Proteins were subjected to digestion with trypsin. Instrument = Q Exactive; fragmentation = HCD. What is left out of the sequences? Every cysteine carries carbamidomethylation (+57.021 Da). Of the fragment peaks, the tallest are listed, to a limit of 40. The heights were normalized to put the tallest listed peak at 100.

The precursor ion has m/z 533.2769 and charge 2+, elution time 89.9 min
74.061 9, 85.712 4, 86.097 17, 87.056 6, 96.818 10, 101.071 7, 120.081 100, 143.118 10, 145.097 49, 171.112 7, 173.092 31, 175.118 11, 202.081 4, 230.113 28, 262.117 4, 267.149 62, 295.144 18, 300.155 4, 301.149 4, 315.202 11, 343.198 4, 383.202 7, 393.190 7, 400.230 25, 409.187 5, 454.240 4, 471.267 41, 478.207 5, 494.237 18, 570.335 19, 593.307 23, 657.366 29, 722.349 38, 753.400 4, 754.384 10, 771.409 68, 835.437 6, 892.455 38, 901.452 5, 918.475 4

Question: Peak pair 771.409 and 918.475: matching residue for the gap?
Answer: The separation is 147.066, consistent with phenylalanine (F) at residue mass 147.068.

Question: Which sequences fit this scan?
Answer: FFNSVAPQR
Confidence: 0.99
Lower-ranked matches: none found

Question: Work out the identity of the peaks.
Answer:
175.118  y1
400.230  y3
471.267  y4
570.335  y5
657.366  y6
771.409  y7
918.475  y8
295.144  b2
409.187  b3
383.202  y3-NH3
454.240  y4-NH3
753.400  y7-H2O
754.384  y7-NH3
901.452  y8-NH3
478.207  b4-H2O
267.149  a2
143.118  int(VA-CO)
171.112  int(VA)
202.081  int(NS)
262.117  int(FN)
301.149  int(NSV)
87.056  imm(N)
101.071  imm(Q)
120.081  imm(F)

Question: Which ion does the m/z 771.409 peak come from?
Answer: Ion: y7. m/z: 771.409. Corresponds to the last 7 residues (NSVAPQR), charge 1+.